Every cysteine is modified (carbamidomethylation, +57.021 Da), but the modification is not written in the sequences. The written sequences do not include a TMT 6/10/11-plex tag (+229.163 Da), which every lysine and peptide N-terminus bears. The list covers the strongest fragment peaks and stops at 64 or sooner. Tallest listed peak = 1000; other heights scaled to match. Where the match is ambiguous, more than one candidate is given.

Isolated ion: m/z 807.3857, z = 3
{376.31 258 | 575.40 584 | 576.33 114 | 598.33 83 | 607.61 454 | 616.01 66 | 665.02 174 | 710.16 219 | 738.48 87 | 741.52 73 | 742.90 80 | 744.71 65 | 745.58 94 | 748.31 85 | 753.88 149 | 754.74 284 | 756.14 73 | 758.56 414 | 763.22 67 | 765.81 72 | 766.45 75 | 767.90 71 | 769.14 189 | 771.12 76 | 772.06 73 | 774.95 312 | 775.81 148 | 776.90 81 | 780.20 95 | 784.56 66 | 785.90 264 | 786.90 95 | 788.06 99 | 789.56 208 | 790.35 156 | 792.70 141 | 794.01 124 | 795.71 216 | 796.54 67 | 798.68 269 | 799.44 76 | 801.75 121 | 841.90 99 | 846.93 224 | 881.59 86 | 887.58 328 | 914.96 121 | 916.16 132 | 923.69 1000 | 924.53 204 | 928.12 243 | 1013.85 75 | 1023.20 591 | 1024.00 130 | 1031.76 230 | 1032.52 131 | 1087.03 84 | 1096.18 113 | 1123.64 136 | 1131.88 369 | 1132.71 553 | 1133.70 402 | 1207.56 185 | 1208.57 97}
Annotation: no assignments
Rank 1: no reliable match
Measured neutral mass: 2419.135 Da

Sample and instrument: The material is from Homo sapiens. The digesting enzyme was trypsin. Instrument: Orbitrap Fusion Lumos (fragmentation by CID). MS2 resolution: low (0.5 m/z tolerance).